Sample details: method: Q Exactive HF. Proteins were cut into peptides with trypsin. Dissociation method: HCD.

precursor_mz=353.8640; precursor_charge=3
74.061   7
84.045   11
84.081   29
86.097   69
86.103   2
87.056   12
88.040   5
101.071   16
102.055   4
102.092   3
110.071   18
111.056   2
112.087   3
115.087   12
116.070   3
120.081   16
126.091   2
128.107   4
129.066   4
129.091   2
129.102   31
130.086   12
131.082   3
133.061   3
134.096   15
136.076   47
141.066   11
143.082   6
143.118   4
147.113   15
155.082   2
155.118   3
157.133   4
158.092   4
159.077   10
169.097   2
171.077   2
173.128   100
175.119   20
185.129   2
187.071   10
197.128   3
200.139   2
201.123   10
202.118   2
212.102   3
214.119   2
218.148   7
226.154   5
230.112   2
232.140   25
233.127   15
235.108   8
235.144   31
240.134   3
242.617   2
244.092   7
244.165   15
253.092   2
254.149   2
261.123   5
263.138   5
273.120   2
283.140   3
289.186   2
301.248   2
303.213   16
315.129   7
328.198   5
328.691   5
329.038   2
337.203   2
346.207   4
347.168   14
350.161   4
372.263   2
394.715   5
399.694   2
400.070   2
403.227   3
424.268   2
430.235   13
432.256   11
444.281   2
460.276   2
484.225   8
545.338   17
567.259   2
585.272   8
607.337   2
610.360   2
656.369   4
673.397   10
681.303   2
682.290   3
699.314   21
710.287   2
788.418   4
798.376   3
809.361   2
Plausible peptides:
1. SLADQLEKR | very high, 99%
Chemical formula: C44H78N14O16 | Calculated mass: 1058.5720 Da | Share of listed intensity explained: 44% | Bond coverage: 7 of 8 | Order not shown by the fragments: S1-L2
Fragment assignments: a2 173.128; imm L/I 86.097; imm K-NH3 84.081; y1 175.119; y4 545.338; y2 303.213; imm Q 101.071; a3 244.165; y7(2+) 430.235; imm E-H2O 84.045; y3 432.256; y5 673.397; b2 201.123; int(ADQ) 315.129; imm D 88.040; y5-NH3(2+) 328.691; y5-H2O(2+) 328.198; y6(2+) 394.715; imm E 102.055; y1-NH3 158.092; y5-NH3 656.369; y6 788.418; imm R-NH3 112.087; y5(2+) 337.203; b3-H2O 254.149